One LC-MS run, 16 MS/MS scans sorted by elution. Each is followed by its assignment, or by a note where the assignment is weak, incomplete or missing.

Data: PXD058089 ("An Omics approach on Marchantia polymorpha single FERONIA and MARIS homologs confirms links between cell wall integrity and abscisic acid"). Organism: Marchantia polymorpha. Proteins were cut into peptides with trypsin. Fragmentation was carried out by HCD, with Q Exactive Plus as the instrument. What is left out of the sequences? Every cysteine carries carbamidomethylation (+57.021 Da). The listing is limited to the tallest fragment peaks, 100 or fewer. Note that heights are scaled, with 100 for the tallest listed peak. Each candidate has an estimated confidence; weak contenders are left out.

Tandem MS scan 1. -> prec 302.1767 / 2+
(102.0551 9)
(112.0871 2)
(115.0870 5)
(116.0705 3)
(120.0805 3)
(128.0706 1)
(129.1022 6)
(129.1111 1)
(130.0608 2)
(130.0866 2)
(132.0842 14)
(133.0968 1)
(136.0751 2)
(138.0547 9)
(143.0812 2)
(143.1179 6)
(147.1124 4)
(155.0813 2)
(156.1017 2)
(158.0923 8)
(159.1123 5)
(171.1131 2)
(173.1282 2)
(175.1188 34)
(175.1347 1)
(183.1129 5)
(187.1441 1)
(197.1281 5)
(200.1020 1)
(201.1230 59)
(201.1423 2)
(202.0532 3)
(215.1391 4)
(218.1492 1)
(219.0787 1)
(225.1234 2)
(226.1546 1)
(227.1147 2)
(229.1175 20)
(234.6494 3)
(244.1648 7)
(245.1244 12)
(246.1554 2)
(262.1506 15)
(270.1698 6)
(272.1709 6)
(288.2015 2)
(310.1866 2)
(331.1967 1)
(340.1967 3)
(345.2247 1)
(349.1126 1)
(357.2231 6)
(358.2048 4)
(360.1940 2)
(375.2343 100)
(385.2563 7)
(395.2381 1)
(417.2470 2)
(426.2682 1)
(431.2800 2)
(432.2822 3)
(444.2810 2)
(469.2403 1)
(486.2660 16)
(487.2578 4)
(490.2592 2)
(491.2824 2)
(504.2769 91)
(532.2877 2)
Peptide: unidentified
Measured neutral mass: 602.339 Da

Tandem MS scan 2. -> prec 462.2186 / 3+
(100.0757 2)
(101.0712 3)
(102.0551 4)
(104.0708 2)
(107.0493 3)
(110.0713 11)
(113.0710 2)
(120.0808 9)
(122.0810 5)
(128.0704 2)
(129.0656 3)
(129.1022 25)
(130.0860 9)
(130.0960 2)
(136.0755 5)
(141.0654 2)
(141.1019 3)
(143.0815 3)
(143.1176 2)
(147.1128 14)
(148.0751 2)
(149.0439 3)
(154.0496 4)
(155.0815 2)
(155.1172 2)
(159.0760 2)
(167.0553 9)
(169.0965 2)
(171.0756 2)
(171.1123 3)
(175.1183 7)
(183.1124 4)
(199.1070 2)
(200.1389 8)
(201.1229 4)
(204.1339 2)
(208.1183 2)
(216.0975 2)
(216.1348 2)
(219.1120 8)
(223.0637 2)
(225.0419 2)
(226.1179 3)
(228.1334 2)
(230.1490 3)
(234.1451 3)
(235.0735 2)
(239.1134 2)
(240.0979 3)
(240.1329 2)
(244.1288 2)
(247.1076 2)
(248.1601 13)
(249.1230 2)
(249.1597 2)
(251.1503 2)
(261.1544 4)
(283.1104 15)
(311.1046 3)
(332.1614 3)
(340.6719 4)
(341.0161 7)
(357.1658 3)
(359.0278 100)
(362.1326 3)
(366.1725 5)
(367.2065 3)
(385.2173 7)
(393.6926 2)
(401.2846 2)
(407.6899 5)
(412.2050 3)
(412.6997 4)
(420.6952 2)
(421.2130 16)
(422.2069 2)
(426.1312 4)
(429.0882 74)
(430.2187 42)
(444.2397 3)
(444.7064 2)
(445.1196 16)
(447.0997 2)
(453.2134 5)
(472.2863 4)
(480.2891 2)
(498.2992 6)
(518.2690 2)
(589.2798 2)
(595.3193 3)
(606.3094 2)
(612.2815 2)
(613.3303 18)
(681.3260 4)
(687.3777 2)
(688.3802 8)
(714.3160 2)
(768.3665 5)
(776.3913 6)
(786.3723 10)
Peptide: no reliable match
Measured neutral mass: 1383.634 Da

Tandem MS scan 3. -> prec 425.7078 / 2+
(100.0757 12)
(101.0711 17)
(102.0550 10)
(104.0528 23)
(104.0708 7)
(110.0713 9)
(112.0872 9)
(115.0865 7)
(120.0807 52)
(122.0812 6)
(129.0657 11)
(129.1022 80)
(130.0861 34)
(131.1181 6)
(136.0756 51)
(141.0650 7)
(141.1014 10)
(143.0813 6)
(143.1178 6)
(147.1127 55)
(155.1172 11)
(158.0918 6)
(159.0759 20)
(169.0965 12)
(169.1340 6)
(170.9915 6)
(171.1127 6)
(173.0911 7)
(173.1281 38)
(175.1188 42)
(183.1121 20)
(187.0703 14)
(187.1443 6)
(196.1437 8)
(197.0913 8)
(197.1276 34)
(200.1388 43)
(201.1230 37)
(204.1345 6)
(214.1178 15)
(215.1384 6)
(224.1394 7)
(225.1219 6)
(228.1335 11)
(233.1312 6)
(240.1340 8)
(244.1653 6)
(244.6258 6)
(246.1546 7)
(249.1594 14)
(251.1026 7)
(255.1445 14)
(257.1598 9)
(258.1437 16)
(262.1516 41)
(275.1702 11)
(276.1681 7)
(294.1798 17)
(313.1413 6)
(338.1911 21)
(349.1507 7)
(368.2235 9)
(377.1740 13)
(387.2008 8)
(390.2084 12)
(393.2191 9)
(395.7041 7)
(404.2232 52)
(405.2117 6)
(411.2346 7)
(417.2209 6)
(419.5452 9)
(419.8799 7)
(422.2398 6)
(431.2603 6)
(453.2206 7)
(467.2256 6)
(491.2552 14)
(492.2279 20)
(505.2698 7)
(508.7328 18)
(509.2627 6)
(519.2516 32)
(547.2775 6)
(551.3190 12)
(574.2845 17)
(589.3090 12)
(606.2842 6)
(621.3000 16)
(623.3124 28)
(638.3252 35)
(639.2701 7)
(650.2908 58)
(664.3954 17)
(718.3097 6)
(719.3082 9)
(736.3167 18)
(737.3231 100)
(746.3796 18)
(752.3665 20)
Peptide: ISMDGTAR
Certainty: high
Runners-up: none in contention
Calculated mass: 849.4015 Da; Measured neutral mass: 849.401 Da
What each peak is: y7+ 737.3231 | y6+ 650.2908 | y4+ 404.2232 | y1+ 175.1188 | a2+ 173.1281 | b2+ 201.1230 | y5+ 519.2516 | immonium M 104.0528 | b2-H2O+ 183.1121 | immonium R-NH3 112.0872 | y7-H2O+ 719.3082 | y4-NH3+ 387.2008 | y2+ 246.1546 | y1-NH3+ 158.0918

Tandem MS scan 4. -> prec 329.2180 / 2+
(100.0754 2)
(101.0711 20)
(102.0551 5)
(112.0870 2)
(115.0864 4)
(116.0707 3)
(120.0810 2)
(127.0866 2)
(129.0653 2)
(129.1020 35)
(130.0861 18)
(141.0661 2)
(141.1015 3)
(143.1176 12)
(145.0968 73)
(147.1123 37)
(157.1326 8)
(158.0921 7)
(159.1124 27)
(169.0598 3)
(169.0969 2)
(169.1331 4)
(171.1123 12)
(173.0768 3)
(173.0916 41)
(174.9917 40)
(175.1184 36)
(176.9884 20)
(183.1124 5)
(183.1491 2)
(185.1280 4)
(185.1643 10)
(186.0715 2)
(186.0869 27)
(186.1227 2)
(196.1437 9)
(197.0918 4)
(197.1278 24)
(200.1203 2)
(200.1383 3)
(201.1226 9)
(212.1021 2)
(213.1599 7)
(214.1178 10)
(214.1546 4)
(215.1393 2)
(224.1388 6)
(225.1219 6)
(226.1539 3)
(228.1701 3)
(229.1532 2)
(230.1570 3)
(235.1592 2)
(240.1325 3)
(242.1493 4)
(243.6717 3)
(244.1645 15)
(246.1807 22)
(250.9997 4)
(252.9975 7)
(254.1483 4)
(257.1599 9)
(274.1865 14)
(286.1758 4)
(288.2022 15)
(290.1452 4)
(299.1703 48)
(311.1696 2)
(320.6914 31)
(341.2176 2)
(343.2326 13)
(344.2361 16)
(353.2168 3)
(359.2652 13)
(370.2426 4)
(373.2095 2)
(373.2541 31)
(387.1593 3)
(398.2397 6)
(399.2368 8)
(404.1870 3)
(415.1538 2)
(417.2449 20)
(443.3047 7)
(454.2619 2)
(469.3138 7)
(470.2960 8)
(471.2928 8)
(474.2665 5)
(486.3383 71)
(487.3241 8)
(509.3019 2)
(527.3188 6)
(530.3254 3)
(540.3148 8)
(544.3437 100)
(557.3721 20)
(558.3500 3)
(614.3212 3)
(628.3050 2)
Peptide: LGAIGVK
Certainty: low
Runners-up: none in contention
Measured neutral mass: 656.421 Da
What each peak is: y6+ 544.3437 | internal GAIG 299.1703 | y1+ 147.1123 | y1-H2O+ 129.1020 | y2+ 246.1807 | y1-NH3+ 130.0861 | y5++ 244.1645 | a2+ 143.1176 | b2+ 171.1123 | y5+ 487.3241 | y5-NH3+ 470.2960 | y6-NH3+ 527.3188 | b3-H2O+ 224.1388 | b3+ 242.1493 | a3+ 214.1546 | y3-NH3+ 286.1758 | y2-H2O+ 228.1701 | internal AIGV 341.2176 | y2-NH3+ 229.1532

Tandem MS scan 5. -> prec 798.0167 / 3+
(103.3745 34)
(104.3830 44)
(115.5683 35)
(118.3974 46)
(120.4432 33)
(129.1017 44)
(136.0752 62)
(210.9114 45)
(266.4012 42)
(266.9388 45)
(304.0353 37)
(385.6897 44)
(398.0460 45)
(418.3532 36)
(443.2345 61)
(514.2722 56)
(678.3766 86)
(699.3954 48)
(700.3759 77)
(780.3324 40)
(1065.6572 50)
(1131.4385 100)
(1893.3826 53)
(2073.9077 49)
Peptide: no confident match
Measured neutral mass: 2391.028 Da

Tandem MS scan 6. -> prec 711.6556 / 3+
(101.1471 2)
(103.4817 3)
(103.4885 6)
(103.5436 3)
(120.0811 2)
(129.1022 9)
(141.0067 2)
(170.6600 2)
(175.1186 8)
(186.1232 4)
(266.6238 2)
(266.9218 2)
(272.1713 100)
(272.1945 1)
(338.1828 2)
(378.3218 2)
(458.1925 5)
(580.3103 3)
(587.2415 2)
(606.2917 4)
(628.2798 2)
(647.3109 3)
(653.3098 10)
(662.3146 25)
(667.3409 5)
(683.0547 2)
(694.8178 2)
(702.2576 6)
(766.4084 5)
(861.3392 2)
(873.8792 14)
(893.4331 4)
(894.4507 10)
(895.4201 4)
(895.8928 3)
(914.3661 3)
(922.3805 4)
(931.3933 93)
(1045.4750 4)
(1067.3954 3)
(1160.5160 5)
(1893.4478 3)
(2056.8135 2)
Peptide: DARDEDDRSSLGSPASSDPR
Certainty: high
Runners-up: none in contention
Calculated mass: 2131.9366 Da; Measured neutral mass: 2131.945 Da
What each peak is: y2+ 272.1713 | b18++ 931.3933 | b17++ 873.8792 | y1+ 175.1186 | b18-H2O++ 922.3805 | y17++ 895.8928 | b5+ 587.2415

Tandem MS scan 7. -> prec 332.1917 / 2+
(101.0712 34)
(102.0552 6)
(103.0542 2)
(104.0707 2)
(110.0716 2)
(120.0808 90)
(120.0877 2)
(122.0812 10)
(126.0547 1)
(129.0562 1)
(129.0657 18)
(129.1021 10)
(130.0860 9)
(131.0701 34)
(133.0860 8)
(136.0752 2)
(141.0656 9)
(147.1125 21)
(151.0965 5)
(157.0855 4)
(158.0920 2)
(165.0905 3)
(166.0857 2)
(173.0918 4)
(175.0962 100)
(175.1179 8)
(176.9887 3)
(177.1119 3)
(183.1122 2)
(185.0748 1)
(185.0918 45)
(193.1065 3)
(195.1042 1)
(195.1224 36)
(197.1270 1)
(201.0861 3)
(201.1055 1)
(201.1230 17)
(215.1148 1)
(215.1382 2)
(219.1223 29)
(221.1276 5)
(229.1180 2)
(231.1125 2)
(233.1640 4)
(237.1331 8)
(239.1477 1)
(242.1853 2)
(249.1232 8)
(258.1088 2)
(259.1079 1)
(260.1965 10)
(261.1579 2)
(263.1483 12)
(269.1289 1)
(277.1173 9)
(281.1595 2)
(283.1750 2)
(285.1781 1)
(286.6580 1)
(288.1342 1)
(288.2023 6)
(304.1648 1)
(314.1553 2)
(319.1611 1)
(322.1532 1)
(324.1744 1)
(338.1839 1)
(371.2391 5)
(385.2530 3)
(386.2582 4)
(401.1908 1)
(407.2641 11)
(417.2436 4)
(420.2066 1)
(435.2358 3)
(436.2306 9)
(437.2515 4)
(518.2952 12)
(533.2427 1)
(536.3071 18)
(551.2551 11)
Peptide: unassigned
Measured neutral mass: 662.369 Da

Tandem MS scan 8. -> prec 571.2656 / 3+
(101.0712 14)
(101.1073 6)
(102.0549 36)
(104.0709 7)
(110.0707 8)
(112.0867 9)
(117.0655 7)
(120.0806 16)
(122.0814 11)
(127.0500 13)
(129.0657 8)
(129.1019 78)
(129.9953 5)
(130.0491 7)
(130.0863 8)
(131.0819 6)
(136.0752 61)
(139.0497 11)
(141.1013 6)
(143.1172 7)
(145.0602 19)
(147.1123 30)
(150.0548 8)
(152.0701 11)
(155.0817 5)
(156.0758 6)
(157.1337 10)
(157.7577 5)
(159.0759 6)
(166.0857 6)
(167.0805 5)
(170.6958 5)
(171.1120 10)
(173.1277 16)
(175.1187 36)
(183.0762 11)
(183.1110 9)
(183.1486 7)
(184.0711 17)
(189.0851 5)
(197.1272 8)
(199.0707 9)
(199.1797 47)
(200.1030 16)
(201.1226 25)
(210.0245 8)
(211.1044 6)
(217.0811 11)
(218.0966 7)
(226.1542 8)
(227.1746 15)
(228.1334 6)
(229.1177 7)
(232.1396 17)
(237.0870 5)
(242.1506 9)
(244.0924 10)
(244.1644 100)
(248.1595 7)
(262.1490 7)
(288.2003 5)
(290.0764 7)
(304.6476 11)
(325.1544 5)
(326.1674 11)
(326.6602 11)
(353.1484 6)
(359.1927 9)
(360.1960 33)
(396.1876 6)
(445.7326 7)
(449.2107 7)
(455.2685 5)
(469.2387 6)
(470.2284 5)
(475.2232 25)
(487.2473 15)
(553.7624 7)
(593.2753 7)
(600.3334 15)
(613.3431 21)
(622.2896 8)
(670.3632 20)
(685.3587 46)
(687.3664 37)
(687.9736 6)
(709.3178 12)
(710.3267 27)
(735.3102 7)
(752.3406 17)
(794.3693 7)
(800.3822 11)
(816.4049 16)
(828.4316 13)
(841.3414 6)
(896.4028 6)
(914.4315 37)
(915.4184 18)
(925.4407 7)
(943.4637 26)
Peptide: VKECYSEESLQDPK
Certainty: very high
Runners-up: none in contention
Calculated mass: 1710.7771 Da; Measured neutral mass: 1710.775 Da
What each peak is: y2+ 244.1644 | y1-H2O+ 129.1019 | immonium Y 136.0752 | y6+ 687.3664 | immonium E 102.0549 | y1+ 147.1123 | y7+ 816.4049 | y4+ 487.2473 | y5+ 600.3334 | immonium Q 101.0712 | y3+ 359.1927 | y1-NH3+ 130.0863 | y2-H2O+ 226.1542 | y4-H2O+ 469.2387 | immonium K 101.1073 | y4-NH3+ 470.2284

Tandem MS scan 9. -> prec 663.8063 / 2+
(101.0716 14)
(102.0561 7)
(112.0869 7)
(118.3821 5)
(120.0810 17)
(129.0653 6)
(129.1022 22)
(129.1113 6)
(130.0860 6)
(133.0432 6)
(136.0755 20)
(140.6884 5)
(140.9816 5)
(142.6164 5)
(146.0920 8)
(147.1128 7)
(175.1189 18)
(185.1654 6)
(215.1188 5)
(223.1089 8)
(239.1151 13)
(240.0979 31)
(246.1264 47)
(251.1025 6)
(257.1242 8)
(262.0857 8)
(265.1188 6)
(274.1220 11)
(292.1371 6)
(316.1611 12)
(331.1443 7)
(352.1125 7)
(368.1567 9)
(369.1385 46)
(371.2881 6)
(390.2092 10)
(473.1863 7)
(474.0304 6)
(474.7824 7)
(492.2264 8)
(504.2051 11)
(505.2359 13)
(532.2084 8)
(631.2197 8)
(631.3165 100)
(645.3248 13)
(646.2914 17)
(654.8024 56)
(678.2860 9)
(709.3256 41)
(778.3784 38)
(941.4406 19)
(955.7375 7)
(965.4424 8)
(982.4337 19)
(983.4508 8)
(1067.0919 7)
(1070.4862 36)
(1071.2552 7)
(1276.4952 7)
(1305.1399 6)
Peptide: QQEYFPSNGTR
Certainty: high
Runners-up: none in contention
Calculated mass: 1325.6000 Da; Measured neutral mass: 1325.598 Da
What each peak is: y6+ 631.3165 | parent-H2O++ 654.8024 | b3-NH3+ 369.1385 | y7+ 778.3784 | y9+ 1070.4862 | b2-NH3+ 240.0979 | immonium Y 136.0755 | y8+ 941.4406 | y1+ 175.1189 | immonium F 120.0810 | a1+ 101.0716 | b2-H2O+ 239.1151 | y6++ 316.1611 | b5-H2O+ 678.2860 | b3-H2O+ 368.1567 | b4-NH3+ 532.2084 | b2+ 257.1242 | immonium R-NH3 112.0869 | immonium E 102.0561

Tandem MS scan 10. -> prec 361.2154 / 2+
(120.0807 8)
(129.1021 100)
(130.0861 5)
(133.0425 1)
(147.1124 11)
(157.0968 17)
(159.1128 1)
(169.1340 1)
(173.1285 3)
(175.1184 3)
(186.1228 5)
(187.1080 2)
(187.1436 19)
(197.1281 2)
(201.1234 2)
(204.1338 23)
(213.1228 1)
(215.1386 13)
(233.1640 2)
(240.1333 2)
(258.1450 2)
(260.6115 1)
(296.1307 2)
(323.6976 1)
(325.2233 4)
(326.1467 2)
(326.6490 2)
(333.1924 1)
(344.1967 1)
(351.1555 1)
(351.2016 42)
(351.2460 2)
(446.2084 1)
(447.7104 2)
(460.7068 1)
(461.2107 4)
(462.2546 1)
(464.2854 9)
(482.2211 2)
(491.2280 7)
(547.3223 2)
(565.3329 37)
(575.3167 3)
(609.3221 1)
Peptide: GVTLFGK
Certainty: high
Runners-up: none in contention
Calculated mass: 720.4170 Da; Measured neutral mass: 720.416 Da
What each peak is: a2+ 129.1021 | y3+ 351.2016 | y5+ 565.3329 | y2+ 204.1338 | internal TL-CO 187.1436 | b2+ 157.0968 | internal TL 215.1386 | y1+ 147.1124 | y4+ 464.2854 | immonium F 120.0807 | y1-NH3+ 130.0861 | y2-H2O+ 186.1228 | internal VT-CO 173.1285 | b6+ 575.3167 | b3+ 258.1450 | internal VT 201.1234 | b3-H2O+ 240.1333 | y2-NH3+ 187.1080 | internal TL-H2O 197.1281 | y5-H2O+ 547.3223 | y6-H2O++ 323.6976 | y3-H2O+ 333.1924

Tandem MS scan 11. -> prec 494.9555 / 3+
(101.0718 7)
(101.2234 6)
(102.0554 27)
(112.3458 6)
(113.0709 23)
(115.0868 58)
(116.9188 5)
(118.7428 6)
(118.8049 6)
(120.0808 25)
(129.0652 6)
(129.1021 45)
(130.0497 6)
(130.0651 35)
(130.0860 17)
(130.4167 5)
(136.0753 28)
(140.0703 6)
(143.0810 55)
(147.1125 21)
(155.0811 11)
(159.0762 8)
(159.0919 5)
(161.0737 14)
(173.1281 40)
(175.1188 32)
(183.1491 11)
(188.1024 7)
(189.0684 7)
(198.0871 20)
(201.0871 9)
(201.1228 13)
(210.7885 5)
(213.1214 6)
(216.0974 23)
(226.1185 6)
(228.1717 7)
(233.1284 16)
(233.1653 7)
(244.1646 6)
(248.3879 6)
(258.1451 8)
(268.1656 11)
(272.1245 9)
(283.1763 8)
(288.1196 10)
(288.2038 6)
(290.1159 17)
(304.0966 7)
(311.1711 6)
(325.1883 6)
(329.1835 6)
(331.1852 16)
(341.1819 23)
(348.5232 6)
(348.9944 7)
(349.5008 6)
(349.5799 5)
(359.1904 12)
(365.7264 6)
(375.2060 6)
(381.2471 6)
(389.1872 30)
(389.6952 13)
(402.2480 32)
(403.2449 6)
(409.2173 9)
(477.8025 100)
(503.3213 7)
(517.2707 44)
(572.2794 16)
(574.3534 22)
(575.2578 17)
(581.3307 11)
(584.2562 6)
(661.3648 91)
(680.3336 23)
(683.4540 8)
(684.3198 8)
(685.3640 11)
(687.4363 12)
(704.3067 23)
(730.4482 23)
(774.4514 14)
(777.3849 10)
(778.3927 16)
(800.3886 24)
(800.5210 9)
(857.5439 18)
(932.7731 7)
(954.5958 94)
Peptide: AAETGVPGLIAEVKK
Certainty: very high
Runners-up: none in contention
Calculated mass: 1481.8453 Da; Measured neutral mass: 1481.845 Da
What each peak is: y9++ 477.8025 | y9+ 954.5958 | a2+ 115.0868 | b2+ 143.0810 | y1-H2O+ 129.1021 | immonium E 102.0554 | y5+ 574.3534 | y1+ 147.1125 | y8+ 857.5439 | y1-NH3+ 130.0860 | y6+ 687.4363 | internal PGL 268.1656 | internal PGLIAE 581.3307 | internal ETG 288.1196 | b3+ 272.1245 | y7+ 800.5210 | internal TGV 258.1451 | y4+ 503.3213 | internal PGLI 381.2471 | internal GVPG 311.1711

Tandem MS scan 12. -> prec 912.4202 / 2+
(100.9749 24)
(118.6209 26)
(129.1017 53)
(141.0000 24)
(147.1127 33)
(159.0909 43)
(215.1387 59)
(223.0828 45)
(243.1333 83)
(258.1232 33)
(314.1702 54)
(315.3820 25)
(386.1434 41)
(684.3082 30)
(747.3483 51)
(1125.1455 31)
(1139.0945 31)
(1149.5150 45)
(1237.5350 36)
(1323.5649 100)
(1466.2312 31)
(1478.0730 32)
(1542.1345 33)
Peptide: unknown
Measured neutral mass: 1822.826 Da

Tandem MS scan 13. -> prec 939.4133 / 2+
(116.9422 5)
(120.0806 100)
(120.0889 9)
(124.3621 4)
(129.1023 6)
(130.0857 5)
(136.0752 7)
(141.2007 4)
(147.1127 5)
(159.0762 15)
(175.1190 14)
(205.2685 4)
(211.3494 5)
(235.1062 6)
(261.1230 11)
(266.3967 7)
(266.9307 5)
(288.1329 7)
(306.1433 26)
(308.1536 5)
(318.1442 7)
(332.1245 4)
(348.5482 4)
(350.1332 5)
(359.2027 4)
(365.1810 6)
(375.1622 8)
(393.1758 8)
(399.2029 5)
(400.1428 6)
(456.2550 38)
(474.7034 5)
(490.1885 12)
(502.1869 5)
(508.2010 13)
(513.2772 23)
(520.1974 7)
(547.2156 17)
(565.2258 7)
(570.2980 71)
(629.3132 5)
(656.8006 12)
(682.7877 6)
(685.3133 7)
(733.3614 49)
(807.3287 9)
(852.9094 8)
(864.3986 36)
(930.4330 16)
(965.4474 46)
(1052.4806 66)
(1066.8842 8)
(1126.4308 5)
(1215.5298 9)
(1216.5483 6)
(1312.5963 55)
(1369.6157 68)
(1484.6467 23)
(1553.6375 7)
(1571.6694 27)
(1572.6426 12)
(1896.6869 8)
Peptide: not identified
Measured neutral mass: 1876.812 Da

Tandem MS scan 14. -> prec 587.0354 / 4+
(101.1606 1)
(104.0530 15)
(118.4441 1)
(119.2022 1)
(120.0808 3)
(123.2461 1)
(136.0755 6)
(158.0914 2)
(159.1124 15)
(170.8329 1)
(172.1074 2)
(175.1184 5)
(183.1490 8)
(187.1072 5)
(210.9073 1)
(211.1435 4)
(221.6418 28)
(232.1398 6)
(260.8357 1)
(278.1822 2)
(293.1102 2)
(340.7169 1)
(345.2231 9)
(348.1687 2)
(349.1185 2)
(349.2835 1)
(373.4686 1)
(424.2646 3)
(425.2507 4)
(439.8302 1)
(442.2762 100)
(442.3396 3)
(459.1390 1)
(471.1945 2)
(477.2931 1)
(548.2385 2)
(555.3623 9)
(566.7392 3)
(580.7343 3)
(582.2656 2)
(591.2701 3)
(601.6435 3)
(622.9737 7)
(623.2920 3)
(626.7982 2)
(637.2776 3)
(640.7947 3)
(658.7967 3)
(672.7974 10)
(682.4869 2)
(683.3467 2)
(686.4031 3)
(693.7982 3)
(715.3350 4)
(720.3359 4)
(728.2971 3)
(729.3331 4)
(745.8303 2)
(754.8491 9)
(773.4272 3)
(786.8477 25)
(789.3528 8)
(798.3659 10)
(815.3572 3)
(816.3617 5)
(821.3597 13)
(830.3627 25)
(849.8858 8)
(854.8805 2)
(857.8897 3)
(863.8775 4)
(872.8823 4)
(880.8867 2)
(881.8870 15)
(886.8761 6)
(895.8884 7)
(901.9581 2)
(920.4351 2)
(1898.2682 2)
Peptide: none found
Measured neutral mass: 2344.112 Da

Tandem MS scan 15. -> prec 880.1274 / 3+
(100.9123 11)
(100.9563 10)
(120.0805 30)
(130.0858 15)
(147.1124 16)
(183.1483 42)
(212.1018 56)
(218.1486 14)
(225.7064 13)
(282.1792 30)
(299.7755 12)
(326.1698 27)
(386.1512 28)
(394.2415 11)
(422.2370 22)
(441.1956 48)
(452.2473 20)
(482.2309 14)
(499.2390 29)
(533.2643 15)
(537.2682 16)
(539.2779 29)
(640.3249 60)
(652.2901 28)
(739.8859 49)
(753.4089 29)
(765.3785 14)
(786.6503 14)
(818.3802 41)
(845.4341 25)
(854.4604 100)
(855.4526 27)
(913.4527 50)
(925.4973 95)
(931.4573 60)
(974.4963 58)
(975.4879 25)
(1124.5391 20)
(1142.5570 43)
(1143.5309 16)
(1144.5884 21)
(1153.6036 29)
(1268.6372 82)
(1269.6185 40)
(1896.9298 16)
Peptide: none found
Measured neutral mass: 2637.360 Da

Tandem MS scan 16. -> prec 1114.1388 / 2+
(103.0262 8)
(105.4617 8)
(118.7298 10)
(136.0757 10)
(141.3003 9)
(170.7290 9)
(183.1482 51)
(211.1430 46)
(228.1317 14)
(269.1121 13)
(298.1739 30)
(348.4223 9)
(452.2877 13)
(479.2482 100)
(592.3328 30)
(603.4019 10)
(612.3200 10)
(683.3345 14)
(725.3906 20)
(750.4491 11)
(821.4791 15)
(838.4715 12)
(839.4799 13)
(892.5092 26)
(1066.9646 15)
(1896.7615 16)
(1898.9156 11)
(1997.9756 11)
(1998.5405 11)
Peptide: unknown
Measured neutral mass: 2226.263 Da